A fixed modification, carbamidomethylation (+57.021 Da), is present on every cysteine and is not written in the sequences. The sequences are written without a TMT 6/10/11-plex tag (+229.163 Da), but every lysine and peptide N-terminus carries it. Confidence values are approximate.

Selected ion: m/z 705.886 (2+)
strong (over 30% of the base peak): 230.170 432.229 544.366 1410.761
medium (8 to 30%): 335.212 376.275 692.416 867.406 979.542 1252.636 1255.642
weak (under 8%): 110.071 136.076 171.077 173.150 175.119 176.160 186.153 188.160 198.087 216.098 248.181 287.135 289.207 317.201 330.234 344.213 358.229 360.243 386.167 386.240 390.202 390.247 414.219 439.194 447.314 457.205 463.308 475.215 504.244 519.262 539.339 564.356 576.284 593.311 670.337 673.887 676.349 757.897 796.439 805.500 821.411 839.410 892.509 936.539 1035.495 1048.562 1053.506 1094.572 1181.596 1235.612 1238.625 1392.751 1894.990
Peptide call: SN[Deamidated]SGQYPAK
Confidence: 99%
Formula: C56[13C]8H101N13[15N]2O20 | Calculated mass: 1409.7556 Da | Bonds covered: 7 of 8 | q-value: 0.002 | Protein: Ly6/PLAUR domain-containing protein 3 (LYPD3, O95274) | Organism: Homo sapiens | Order not fixed by the main ion series: Q5-Y6
Ions assigned:
y1 376.28
y2 447.31
y3 544.37
y6 892.51
y7 979.54
y8 1094.57
b1 317.20
b2 432.23
b3 519.26
b4 576.28
b6 867.41
b8 1035.50
b2-H2O 414.22
a1 289.21
a6 839.41
p 1410.76
imm. Y 136.08
cleaved tag 230.17

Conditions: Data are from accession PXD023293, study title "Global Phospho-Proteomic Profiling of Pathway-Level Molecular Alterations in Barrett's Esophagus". The origin of the sample is Homo sapiens. Sample details: material: esophageal biopsy; multiplexed: Barrett's esophagus, paired adjacent normal and non-Barrett's control biopsies. Proteins were cut into peptides with trypsin. The instrument in this experiment was Q Exactive HF-X. These are deconvoluted peaks, so an ion of higher charge, the precursor included, can appear at its 1+ m/z.